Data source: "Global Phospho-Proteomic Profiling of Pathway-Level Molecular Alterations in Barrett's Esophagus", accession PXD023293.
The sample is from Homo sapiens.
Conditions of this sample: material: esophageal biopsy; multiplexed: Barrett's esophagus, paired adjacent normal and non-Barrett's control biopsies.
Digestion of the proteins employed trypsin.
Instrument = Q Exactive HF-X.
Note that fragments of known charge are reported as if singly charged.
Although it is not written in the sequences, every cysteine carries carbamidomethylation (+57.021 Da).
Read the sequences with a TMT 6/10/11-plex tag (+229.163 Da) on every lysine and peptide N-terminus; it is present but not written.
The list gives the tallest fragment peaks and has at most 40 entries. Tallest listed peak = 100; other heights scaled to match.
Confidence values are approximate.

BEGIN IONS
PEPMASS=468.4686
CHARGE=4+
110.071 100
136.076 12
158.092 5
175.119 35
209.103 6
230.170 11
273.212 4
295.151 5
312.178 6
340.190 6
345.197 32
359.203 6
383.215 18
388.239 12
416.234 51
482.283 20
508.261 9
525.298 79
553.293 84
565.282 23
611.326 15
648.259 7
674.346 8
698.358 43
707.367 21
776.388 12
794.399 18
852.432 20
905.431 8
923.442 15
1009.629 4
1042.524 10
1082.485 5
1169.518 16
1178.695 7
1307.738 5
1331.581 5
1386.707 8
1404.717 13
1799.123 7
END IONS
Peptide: DYGHSSSRDDYPSR (0.99)
PTMs: only the fixed ones
Chemical formula: C75[13C]4H116N23[15N]O29
Calculated mass: 1869.8445 Da
Bond coverage: 7 of 13
Precursor neutral mass: 1869.845 Da
Order not fixed by the main ion series: S6-Y11, P12-S13
Annotated peaks:
mz,ion
110.071,imm(H)
136.076,imm(Y)
158.092,y1-NH3
175.119,y1
230.170,intact tag
345.197,b1
359.203,y3
508.261,b2
565.282,b3
1082.485,y9
1169.518,y10
1331.581,b10-H2O